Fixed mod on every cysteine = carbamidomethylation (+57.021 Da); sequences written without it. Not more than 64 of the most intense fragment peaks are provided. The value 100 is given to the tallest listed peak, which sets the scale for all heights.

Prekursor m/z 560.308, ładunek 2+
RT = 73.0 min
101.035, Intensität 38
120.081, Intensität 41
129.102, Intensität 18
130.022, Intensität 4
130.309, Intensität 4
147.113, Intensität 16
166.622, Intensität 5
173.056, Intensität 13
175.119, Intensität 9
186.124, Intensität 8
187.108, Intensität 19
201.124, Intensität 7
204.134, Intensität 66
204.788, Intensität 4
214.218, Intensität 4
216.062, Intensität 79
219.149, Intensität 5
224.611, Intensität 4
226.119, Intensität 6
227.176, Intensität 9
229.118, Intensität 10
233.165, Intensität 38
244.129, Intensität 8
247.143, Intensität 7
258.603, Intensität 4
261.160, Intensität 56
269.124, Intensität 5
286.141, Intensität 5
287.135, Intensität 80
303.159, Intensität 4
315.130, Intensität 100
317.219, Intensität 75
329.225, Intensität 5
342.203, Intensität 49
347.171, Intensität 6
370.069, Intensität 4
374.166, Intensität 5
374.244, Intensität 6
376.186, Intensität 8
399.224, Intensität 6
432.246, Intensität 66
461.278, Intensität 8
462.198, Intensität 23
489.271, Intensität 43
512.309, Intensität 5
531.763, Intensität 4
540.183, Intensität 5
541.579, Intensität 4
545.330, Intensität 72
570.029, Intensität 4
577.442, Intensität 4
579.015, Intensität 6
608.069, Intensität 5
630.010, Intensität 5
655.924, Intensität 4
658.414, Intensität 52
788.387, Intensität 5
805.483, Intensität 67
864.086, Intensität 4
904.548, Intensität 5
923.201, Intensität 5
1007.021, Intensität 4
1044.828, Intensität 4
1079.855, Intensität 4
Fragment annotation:
| m/z | ion |
|---|---|
| 315.13 | b3 |
| 287.14 | a3 |
| 216.06 | b2 |
| 317.22 | y3 |
| 545.33 | y5 |
| 805.48 | y7 |
| 432.25 | y4 |
| 204.13 | y2 |
| 261.16 | int(FL) |
| 658.41 | y6 |
| 342.20 | int(LLD) |
| 489.27 | int(FLLD) |
| 120.08 | F immonium |
| 233.17 | int(FL-CO) |
| 101.04 | b1 |
| 462.20 | b4 |
| 187.11 | y2-NH3 |
| 129.10 | y1-H2O |
| 147.11 | y1 |
| 229.12 | int(LD) |
| 227.18 | int(LL) |
| 186.12 | y2-H2O |
| 247.14 | int(VF) |
| 201.12 | int(LD-CO) |
| 399.22 | int(LDLG) |
| 374.24 | int(FLL) |
| 904.55 | y8 |
| 286.14 | int(DLG) |
| 219.15 | int(VF-CO) |
Interpretation: [+43.0058]-GDVFLLDLGK
Match probability: 0.99
Modifications: carbamylation on the N-terminus; Monoisotopic mass: 1118.5972 Da; Cleavages seen: 9 of 9

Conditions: Sample: Homo sapiens. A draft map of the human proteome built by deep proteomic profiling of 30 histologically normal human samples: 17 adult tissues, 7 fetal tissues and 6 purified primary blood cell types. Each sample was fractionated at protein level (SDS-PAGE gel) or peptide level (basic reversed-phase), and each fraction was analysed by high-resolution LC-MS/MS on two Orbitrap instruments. Recorded for this sample: clinical group: histologically normal; time: adult; material: kidney; extract: basic reversed-phase peptide fractionation; method: basic reversed-phase fractionation, LTQ Orbitrap Velos; fraction: 16. enzyme=trypsin. MS/MS fragmentation: HCD.